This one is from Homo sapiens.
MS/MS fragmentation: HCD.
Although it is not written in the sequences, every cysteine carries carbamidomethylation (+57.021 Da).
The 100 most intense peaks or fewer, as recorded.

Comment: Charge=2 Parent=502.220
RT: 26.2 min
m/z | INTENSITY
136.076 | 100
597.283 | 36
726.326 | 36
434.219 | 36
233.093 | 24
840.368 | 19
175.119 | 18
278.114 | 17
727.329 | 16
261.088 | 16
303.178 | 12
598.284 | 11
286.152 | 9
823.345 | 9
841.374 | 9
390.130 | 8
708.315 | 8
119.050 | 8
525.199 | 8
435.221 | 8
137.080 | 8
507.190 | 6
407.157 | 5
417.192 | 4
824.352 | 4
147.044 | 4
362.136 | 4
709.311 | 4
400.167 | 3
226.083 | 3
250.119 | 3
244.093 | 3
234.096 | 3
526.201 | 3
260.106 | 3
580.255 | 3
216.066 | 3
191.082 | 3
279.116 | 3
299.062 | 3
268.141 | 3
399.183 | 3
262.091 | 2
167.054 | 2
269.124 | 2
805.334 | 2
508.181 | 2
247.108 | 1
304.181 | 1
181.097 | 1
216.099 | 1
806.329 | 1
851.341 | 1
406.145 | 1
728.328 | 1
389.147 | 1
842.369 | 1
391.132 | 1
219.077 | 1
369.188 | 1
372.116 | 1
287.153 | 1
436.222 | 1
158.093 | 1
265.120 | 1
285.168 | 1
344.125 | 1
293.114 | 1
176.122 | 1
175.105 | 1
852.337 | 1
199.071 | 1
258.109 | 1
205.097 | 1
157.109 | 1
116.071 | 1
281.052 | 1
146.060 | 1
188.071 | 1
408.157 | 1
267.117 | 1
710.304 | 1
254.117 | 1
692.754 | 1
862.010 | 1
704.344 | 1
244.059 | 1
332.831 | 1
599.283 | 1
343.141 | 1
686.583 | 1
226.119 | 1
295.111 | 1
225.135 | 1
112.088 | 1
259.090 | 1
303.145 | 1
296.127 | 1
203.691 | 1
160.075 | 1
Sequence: YNEYMQR (confident)
Chemical formula: C43H62N12O14S
Calculated mass: 1002.4229 Da
Intensity explained: 79%
Cleavages seen: 6 of 6
Protein match: Phosphoethanolamine/phosphocholine phosphatase (PHOSPHO1, Q8TCT1)
Taxon: Homo sapiens
Annotation: 112.09: imm R-NH3 | 136.08: imm Y | 137.08: imm Y 13C | 157.11: y1-H2O | 158.09: y1-NH3 | 175.12: y1 | 176.12: y1 13C | 216.10: internal-NE-CO | 226.08: internal-NE-H2O | 244.09: internal-NE | 250.12: a2 | 260.11: b2-H2O | 261.09: b2-NH3 | 262.09: b2-NH3 13C | 265.12: internal-EY-CO | 267.12: internal-YM-CO | 278.11: b2 | 279.12: b2 13C | 285.17: y2-H2O | 286.15: y2-NH3 | 287.15: y2-NH3 13C | 293.11: internal-EY | 295.11: internal-YM | 303.18: y2 | 304.18: y2 13C | 389.15: b3-H2O | 390.13: b3-NH3 | 391.13: b3-NH3 13C | 407.16: b3 | 408.16: b3 13C | 417.19: y3-NH3 | 434.22: y3 | 435.22: y3 13C | 436.22: y3 13C2 | 580.26: y4-NH3 | 597.28: y4 | 598.28: y4 13C | 599.28: y4 13C2 | 708.32: y5-H2O | 726.33: y5 | 727.33: y5 13C | 728.33: y5 13C2 | 823.35: y6-NH3 | 824.35: y6-NH3 13C | 840.37: y6 | 841.37: y6 13C